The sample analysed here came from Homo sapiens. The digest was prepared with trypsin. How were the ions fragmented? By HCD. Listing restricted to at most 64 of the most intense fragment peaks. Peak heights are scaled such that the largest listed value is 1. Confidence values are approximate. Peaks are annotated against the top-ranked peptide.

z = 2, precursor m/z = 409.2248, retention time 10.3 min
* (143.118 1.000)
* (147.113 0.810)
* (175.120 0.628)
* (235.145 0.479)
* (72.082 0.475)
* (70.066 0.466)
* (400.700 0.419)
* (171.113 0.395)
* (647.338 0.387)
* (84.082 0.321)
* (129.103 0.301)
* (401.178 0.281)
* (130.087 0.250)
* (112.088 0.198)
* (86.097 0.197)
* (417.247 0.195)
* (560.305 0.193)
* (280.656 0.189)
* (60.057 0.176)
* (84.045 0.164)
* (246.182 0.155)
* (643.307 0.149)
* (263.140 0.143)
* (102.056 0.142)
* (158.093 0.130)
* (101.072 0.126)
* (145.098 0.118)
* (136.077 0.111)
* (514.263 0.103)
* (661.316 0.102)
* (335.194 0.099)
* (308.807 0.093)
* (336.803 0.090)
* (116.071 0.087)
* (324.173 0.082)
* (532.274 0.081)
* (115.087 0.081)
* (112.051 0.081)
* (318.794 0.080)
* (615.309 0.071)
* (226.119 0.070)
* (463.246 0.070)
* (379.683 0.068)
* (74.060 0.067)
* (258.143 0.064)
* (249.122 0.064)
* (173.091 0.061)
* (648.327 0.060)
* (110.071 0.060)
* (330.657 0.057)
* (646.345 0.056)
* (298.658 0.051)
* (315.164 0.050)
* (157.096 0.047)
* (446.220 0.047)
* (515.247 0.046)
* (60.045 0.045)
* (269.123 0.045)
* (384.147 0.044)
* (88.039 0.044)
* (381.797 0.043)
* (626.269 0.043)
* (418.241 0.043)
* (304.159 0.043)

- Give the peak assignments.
  147.113: y1 +K; 335.194: y3 +ST; 560.305: y5 +PQ; 280.656: y5++; 647.338: y6 +S; 324.173: y6++; 171.113: b2 +AV; 258.143: b3 +S; 129.103: y1-H2O; 130.087: y1-NH3; 315.164: y6-H2O++; 143.118: a2; 226.119: internal PQ; 60.045: Imm-S; 70.066: Imm-P; 72.082: Imm-V; 74.060: Imm-T; 84.045: Imm-Q-NH3; 84.082: Imm-K-NH3; 101.072: Imm-Q

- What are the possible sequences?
  AVSPQSTK, probability 95%

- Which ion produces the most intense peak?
  The ion a2 gives the peak at m/z 143.118; it corresponds to the first 2 residues (AV), charge 1+, minus CO.